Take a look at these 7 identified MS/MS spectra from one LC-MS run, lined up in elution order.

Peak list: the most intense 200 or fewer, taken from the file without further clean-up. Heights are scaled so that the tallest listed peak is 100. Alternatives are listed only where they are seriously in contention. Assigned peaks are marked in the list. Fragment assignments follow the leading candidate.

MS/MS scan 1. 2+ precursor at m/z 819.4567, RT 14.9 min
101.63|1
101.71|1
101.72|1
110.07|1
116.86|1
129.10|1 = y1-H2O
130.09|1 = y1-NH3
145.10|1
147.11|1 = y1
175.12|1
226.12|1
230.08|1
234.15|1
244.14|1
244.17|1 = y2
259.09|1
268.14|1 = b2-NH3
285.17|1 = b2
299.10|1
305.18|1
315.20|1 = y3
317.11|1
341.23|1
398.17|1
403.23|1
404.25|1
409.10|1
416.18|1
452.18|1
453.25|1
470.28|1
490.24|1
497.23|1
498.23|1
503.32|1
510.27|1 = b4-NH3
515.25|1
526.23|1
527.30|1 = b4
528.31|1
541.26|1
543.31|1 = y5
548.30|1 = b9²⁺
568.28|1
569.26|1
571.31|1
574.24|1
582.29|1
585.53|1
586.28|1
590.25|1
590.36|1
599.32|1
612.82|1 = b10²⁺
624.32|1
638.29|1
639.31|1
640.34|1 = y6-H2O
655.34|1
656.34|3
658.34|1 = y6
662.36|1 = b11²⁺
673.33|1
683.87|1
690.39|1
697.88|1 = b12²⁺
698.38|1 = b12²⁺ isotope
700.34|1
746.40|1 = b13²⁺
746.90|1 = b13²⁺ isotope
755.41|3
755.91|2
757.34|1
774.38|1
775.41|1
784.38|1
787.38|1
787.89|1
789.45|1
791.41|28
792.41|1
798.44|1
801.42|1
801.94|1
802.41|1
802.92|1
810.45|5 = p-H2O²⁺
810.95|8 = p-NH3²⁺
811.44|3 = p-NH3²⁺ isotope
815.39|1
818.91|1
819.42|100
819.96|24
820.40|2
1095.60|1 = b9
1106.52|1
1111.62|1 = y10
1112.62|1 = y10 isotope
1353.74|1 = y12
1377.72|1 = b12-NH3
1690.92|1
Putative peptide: QRLEPSLRDEVAPK (near certain)
Calculated mass: 1636.8897 Da; Matched intensity: 12%; Bonds covered: 8 of 13; Species: Nitratidesulfovibrio vulgaris; Stretches of unproven order: Q1-R2, L3-E4, P5-R8

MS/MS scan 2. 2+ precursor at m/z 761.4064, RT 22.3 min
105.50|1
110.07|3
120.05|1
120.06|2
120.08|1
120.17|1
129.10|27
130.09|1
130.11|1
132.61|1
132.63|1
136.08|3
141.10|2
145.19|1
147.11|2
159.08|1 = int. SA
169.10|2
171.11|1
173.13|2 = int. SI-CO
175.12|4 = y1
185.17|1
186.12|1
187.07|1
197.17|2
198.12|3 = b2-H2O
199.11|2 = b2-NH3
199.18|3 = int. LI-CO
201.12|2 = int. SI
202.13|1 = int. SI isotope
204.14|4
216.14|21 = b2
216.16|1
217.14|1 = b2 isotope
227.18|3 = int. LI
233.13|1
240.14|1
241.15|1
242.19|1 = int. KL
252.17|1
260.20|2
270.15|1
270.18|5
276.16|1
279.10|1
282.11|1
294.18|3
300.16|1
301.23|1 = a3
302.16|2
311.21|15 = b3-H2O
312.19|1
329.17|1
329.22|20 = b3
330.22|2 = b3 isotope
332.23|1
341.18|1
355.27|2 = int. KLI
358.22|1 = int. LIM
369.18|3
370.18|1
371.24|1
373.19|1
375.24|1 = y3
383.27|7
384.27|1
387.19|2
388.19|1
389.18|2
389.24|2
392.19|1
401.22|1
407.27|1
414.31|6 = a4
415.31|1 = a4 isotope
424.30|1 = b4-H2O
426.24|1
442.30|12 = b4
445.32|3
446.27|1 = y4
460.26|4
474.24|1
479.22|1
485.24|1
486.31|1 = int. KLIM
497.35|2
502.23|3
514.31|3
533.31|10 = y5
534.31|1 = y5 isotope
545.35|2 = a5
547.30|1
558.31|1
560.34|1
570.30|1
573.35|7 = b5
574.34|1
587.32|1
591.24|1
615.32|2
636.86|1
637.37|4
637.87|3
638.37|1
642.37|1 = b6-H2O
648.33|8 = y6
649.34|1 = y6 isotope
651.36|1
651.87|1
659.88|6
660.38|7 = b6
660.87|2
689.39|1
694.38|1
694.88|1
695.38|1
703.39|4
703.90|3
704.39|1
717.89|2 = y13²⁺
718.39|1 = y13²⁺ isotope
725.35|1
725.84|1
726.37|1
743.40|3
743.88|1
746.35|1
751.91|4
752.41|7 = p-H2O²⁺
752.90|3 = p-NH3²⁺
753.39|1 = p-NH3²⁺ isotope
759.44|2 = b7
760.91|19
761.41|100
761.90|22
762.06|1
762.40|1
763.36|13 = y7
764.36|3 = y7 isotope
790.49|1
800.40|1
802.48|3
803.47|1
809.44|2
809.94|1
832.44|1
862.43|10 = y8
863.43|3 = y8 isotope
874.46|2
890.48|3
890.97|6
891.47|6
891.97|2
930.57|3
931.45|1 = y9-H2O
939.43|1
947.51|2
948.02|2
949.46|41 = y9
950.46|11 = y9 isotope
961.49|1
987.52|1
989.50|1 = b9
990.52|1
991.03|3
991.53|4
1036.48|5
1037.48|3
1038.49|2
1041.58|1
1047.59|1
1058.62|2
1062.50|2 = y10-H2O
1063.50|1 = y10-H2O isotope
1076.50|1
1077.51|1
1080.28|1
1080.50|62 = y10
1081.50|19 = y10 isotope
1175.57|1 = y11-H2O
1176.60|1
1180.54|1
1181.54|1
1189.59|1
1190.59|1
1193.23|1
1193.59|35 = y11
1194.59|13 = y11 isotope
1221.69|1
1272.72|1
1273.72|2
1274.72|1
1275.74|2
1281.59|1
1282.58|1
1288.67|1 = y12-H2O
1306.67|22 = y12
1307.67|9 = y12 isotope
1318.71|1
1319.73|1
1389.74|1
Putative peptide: SKLIMSVDDSASIR (near certain)
Calculated mass: 1520.7868 Da; Matched intensity: 51%; Bonds covered: 12 of 13; Species: Nitratidesulfovibrio vulgaris; Stretches of unproven order: S12-I13
Probably co-isolated: ADISIYDIDPEEKSGKKIEK/3 at m/z 760.07, with y1 147.11, b2 187.07, y2 276.16, b3 300.16, b4 387.19, y3 389.24, y11 1272.72

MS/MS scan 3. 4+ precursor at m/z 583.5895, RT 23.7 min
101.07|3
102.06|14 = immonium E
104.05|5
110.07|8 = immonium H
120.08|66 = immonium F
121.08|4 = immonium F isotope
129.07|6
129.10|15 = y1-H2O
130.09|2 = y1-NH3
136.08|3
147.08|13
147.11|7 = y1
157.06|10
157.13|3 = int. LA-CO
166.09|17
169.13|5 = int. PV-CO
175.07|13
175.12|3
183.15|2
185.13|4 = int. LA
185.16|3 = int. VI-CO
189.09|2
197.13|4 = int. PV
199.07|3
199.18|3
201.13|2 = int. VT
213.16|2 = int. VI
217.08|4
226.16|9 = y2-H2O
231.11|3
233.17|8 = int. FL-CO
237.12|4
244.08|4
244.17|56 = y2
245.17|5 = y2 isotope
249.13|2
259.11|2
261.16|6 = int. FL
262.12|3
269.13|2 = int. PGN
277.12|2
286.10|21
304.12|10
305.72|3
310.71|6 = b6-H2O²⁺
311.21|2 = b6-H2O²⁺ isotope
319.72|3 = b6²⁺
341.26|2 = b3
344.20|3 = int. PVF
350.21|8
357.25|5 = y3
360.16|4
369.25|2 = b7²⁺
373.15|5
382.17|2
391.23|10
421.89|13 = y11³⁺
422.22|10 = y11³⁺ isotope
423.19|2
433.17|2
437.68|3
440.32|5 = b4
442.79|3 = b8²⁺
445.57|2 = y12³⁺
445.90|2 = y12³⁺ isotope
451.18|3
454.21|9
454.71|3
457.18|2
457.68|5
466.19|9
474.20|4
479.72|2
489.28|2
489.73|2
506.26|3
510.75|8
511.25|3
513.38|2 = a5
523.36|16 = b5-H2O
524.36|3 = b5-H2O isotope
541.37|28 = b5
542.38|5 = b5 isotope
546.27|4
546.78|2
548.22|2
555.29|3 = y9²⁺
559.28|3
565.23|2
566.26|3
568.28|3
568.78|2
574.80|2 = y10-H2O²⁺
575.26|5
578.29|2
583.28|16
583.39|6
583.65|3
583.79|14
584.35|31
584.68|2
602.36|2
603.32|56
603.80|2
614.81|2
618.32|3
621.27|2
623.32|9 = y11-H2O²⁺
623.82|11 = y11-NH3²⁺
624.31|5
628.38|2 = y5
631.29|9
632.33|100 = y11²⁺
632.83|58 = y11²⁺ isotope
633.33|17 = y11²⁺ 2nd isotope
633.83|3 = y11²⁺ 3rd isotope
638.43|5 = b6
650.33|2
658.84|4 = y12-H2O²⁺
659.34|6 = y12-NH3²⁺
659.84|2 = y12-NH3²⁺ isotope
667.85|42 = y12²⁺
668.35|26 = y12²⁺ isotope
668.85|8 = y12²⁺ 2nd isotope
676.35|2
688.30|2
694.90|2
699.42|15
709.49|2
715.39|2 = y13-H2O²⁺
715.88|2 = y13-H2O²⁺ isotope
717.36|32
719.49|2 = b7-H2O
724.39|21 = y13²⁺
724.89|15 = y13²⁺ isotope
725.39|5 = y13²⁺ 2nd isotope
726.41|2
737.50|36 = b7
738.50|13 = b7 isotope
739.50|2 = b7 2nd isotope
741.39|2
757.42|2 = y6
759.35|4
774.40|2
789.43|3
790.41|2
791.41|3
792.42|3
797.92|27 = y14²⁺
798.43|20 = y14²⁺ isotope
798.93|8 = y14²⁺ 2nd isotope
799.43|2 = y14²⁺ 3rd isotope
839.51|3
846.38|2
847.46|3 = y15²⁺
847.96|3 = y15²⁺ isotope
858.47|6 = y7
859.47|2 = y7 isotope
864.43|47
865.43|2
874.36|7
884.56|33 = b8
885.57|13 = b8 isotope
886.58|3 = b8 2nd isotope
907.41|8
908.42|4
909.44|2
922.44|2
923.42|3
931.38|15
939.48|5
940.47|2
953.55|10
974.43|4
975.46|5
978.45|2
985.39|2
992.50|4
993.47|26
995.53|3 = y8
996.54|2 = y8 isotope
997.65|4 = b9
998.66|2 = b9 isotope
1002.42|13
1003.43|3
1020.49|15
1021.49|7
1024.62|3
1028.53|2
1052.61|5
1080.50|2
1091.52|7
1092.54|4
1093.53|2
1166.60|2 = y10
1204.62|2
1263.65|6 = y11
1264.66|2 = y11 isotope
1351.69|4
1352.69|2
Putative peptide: KVIVTPVFLAPGNHTERDIPK (near certain)
Calculated mass: 2330.3111 Da; Matched intensity: 55%; Bonds covered: 17 of 20; Species: Methanococcus maripaludis; Stretches of unproven order: K1-I3, R17-D18
Probably co-isolated: SSEFNPDFPK/2 at m/z 584.27, with b2 175.07, b3 304.12, y3 391.23, b4 451.18, y4 506.26, y5 603.32, y6 717.36, y7 864.43, y8 993.47, y9 1080.50

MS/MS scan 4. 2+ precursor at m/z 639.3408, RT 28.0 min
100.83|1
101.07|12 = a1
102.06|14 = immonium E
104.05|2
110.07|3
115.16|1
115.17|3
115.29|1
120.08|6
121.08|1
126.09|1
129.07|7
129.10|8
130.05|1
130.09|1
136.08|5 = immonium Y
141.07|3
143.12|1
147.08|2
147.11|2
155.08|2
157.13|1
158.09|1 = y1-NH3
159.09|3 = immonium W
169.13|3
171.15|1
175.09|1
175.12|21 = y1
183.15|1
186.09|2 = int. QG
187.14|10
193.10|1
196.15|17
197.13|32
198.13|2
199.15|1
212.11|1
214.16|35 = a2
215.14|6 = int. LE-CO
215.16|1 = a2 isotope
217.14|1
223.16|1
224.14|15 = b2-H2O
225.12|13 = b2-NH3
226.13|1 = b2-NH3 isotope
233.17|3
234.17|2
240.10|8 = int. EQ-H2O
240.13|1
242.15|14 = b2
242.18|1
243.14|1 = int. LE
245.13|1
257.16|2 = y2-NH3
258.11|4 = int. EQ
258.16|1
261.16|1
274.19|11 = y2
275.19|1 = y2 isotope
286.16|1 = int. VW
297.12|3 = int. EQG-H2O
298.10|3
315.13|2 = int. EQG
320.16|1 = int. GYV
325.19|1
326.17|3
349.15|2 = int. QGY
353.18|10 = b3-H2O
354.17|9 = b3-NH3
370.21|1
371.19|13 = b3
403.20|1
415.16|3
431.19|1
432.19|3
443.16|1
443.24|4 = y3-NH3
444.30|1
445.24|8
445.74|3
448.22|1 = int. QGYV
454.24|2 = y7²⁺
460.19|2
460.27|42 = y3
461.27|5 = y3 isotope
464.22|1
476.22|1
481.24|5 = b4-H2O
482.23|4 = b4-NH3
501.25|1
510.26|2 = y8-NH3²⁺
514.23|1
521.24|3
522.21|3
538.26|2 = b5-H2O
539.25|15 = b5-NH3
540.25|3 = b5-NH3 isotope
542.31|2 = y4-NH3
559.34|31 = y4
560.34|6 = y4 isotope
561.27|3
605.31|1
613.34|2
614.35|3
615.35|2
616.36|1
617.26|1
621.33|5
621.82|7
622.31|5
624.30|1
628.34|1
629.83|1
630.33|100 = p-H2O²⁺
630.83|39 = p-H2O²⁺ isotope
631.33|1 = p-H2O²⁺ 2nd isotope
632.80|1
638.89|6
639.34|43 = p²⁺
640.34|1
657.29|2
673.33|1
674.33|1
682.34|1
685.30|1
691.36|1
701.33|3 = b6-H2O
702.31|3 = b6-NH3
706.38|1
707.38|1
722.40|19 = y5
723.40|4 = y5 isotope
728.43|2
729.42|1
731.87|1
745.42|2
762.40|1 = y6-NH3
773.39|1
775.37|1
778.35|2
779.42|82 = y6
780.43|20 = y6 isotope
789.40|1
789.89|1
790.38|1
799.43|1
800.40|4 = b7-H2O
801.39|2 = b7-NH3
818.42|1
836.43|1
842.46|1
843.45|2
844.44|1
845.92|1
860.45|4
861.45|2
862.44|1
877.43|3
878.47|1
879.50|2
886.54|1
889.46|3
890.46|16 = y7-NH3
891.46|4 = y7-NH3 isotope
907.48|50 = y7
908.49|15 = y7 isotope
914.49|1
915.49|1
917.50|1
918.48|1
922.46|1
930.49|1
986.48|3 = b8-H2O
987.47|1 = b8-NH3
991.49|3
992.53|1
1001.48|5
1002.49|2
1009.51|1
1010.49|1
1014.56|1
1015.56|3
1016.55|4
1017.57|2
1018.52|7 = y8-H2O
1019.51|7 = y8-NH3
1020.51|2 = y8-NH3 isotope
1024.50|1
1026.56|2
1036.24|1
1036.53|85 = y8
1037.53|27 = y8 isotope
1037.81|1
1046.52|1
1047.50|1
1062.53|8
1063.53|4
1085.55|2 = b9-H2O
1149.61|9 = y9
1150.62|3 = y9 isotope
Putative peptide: QLEQGYVWVR (near certain)
Calculated mass: 1276.6564 Da; Matched intensity: 74%; Bonds covered: 9 of 9; Species: Nitratidesulfovibrio vulgaris; Stretches of unproven order: none

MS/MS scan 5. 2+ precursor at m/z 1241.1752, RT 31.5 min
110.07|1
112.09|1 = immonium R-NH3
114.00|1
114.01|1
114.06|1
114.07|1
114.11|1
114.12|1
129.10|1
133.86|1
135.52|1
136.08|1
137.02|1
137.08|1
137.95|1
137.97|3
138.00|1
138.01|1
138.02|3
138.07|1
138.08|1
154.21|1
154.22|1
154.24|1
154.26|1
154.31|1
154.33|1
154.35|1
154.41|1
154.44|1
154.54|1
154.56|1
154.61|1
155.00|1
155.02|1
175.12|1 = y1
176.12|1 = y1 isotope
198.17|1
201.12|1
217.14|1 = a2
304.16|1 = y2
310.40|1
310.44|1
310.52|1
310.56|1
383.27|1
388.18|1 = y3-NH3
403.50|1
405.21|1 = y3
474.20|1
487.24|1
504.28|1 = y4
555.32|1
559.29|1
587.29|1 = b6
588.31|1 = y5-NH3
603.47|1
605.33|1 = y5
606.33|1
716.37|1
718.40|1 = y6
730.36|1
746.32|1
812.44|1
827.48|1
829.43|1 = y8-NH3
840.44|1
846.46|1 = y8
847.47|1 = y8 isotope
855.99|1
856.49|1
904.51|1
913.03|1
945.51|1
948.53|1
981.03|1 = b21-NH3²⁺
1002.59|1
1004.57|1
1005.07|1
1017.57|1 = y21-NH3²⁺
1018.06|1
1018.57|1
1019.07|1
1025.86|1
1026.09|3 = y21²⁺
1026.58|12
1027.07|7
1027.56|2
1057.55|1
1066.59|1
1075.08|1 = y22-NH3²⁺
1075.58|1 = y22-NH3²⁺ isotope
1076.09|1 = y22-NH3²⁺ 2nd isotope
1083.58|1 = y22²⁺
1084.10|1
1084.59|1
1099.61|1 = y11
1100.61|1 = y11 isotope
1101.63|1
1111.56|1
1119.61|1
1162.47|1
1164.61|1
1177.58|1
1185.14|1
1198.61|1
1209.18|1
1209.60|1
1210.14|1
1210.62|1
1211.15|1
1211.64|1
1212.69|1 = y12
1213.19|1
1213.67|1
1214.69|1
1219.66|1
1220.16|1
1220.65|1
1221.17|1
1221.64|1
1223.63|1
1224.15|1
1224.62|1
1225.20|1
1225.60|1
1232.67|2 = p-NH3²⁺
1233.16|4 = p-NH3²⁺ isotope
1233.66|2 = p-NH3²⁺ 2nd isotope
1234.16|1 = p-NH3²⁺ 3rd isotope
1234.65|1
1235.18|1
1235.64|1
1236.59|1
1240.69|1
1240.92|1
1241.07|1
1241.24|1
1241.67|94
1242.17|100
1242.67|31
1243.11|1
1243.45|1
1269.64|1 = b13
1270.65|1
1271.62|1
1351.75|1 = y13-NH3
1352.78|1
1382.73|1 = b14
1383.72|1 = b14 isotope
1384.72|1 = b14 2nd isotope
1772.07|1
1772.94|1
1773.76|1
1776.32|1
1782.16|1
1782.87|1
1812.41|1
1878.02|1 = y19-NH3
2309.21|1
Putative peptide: IMADGVANGQGVRLPGVGALTVTER (very likely)
Calculated mass: 2480.3169 Da; Matched intensity: 6%; Bonds covered: 12 of 24; Species: Nitratidesulfovibrio vulgaris; Stretches of unproven order: I1-A3, G5-V6, A7-R13, P15-V17, G18-A19

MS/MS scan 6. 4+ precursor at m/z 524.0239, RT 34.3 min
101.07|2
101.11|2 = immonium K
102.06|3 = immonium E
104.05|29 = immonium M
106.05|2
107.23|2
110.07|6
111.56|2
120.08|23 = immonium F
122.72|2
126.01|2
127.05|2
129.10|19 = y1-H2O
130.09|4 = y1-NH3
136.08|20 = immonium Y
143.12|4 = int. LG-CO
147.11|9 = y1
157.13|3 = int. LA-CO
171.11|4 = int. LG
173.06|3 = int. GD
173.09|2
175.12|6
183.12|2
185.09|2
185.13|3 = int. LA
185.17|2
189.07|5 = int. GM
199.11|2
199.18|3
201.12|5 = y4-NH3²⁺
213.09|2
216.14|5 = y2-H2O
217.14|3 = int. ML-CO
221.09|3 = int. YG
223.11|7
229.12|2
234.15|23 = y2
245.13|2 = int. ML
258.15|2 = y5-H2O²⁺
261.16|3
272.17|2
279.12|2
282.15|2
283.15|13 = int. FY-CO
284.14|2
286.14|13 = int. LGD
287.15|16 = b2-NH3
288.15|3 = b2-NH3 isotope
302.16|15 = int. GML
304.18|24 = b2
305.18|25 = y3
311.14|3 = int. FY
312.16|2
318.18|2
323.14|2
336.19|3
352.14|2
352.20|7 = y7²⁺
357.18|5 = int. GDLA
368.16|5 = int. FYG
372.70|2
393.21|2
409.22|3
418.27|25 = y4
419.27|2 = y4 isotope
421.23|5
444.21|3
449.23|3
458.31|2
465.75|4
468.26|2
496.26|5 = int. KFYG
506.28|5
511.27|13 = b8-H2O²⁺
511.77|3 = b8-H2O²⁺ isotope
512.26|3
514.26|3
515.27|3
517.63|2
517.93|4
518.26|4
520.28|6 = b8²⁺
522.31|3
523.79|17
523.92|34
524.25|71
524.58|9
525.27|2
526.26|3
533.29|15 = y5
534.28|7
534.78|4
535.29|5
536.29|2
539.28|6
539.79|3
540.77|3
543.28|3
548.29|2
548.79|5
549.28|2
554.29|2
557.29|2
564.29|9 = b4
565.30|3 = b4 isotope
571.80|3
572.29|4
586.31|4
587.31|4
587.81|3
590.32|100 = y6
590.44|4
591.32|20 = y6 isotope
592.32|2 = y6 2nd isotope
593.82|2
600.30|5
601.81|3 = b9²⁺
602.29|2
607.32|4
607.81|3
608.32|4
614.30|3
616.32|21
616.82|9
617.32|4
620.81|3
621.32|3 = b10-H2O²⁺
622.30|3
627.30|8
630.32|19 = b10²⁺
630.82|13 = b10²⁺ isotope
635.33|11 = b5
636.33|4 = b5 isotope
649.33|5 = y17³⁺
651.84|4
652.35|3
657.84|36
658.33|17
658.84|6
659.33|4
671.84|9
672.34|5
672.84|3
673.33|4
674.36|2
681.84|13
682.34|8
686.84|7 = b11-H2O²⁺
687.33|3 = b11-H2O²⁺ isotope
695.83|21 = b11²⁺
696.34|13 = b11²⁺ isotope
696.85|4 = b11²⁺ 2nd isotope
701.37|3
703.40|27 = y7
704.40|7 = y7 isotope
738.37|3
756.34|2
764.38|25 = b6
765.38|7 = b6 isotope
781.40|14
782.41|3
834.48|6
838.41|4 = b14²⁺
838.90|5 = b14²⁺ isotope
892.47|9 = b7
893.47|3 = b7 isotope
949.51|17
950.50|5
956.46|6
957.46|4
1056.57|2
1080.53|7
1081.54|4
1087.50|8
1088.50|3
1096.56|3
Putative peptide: FRPYAEKFYGMLGDLASK (near certain)
Calculated mass: 2092.0452 Da; Matched intensity: 54%; Bonds covered: 16 of 17; Species: Nitratidesulfovibrio vulgaris; Stretches of unproven order: P3-Y4

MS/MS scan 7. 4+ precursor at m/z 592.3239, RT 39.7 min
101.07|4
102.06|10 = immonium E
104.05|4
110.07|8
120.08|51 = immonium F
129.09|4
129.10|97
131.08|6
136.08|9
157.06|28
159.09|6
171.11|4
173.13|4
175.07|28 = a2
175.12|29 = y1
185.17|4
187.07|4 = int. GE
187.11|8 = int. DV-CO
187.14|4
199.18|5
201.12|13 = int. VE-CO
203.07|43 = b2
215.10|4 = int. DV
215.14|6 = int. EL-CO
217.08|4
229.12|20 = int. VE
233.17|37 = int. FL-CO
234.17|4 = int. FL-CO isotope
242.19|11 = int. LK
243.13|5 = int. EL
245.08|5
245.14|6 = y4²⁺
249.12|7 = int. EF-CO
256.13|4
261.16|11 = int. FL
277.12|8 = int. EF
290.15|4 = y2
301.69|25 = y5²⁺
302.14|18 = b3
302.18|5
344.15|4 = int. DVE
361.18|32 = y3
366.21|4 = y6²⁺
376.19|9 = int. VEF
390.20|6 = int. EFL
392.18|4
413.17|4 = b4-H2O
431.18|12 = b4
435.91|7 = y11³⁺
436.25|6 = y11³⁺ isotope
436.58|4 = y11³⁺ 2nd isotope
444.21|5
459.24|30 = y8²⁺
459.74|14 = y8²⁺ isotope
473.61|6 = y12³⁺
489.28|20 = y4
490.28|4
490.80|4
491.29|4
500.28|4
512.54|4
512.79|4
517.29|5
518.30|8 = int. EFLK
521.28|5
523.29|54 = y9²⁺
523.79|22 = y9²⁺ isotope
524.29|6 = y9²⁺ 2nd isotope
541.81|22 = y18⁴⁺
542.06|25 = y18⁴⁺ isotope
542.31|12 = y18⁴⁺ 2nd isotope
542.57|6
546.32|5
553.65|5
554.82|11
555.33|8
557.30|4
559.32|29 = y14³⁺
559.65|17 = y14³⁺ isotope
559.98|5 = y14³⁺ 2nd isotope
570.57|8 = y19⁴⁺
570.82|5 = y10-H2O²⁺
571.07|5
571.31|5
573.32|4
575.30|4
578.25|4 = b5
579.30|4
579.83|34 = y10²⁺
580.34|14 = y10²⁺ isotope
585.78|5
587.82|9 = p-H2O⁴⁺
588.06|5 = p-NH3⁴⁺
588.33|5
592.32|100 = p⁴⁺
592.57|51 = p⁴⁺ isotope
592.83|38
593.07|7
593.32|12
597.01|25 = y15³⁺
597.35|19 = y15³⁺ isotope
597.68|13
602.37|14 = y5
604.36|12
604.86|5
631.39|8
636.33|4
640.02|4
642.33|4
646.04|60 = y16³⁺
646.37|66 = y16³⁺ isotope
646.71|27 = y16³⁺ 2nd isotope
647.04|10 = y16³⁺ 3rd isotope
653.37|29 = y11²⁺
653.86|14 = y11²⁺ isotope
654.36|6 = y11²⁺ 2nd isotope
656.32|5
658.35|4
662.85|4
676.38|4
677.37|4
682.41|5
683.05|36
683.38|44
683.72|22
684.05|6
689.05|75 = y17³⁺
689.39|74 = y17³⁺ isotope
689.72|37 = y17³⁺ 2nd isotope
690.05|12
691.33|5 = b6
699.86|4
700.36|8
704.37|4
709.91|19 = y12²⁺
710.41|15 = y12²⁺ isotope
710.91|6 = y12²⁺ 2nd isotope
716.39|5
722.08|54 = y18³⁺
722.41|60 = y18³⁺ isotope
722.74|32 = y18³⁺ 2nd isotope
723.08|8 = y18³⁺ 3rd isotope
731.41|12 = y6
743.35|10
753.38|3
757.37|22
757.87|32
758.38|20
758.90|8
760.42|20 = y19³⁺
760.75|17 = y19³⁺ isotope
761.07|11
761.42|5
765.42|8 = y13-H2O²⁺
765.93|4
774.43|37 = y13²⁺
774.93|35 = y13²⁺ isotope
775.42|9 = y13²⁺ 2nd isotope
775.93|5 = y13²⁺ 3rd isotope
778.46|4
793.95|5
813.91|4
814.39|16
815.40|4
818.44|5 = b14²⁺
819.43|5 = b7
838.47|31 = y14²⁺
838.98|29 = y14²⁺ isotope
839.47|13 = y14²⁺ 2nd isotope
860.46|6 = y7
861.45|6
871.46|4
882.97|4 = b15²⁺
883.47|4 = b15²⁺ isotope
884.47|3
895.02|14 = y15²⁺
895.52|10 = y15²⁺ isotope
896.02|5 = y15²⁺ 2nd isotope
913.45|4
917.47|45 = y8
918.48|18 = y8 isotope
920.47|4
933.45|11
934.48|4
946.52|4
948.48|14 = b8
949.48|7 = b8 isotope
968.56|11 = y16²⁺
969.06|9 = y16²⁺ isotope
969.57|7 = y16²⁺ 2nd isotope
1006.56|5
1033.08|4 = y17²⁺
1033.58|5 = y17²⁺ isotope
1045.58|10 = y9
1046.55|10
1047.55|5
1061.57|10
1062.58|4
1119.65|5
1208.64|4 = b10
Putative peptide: SDVEFLKELFLKGEELKADR (near certain)
Calculated mass: 2365.2529 Da; Matched intensity: 71%; Bonds covered: 19 of 19; Species: Methanococcus maripaludis; Stretches of unproven order: none

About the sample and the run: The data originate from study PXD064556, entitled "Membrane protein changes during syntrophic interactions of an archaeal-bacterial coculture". The study's record names Nitratidesulfovibrio vulgaris str. Hildenborough and Methanococcus maripaludis S2. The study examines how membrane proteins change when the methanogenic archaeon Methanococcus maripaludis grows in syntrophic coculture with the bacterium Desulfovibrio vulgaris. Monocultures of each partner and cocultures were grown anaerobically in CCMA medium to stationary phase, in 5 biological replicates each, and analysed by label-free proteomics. The sample was digested using trypsin. Note that the data were acquired on Orbitrap Exploris 480 with HCD fragmentation.